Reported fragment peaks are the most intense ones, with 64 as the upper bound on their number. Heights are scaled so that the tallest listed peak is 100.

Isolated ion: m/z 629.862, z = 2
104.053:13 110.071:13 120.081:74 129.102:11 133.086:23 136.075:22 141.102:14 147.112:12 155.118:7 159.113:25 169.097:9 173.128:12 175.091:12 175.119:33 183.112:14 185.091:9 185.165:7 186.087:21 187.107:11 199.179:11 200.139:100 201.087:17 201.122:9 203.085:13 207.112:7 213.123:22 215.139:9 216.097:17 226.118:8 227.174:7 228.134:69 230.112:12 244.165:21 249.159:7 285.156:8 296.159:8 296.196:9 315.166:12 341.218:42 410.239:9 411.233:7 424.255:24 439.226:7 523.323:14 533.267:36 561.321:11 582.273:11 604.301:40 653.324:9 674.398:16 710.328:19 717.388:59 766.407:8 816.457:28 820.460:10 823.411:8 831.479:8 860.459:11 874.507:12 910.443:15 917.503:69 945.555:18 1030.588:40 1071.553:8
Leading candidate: EAIASIIFAAPR
Assignment confidence: high, 85%
PTMs: none | Elemental formula: C58H95N15O16 | Calculated monoisotopic mass: 1257.7081 Da | Bonds covered: 6 of 11 | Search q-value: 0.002 | Observed mass: 1257.709 Da | Residues whose order the peaks leave open: E1-A2, S5-I6, F8-P11
Marked peaks: {"120.08": "imm(F)", "175.12": "y1", "945.56": "y9", "201.09": "b2", "674.40": "y6", "874.51": "y8", "561.32": "y5", "296.16": "b3-H2O"}
Further peaks fit a co-eluting peptide: MAATFVGNSTSIQEMFR [z=3] - b2 203.09, y4 582.27, y5 710.33, y6 823.41, y7 910.44

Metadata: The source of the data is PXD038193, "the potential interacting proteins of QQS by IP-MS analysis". The sample under study is from Arabidopsis thaliana. Sample details: material: anthers; time: flower stage 12-15; genotype: QQS overexpression (35S:QQS-Flag); extract: anti-FLAG immunoprecipitation. The peptides result from digestion with trypsin. MS2 spectra: HCD, acquired on LTQ.